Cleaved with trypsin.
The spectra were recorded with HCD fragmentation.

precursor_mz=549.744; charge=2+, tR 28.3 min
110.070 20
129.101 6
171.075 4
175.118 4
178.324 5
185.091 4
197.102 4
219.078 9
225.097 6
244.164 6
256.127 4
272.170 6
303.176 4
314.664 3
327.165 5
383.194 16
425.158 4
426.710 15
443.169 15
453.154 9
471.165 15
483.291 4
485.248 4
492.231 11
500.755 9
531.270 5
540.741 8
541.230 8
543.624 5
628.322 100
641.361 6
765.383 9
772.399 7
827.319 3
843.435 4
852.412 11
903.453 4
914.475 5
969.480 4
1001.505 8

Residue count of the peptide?
Residue count: 9.

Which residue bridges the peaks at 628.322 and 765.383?
For a gap of 137.061, the match is histidine (H), with residue mass 137.059.

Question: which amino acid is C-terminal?
Arginine, written R.

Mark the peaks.
175.118 → y1
272.170 → y2
531.270 → y4
628.322 → y5
314.664 → y5^2
765.383 → y6
383.194 → y6^2
852.412 → y7
426.710 → y7^2
492.231 → y8^2
471.165 → b4
827.319 → b7
453.154 → b4-18
219.078 → a2
443.169 → a4
540.741 → precursor-18^2
541.230 → precursor-17^2
197.102 → int. SH-28
225.097 → int. SH
110.070 → H immonium

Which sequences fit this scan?
1. DMSHPQMPR [firm]
Apparently also in the isolation window: PSAAMSAPAAPK, charge 2, m/z 549.78; its peaks: b2 185.091, y2 244.164, b3 256.127, b4 327.165, y5 483.291, y7 641.361, y8 772.399, y9 843.435, y10 914.475, y11 1001.505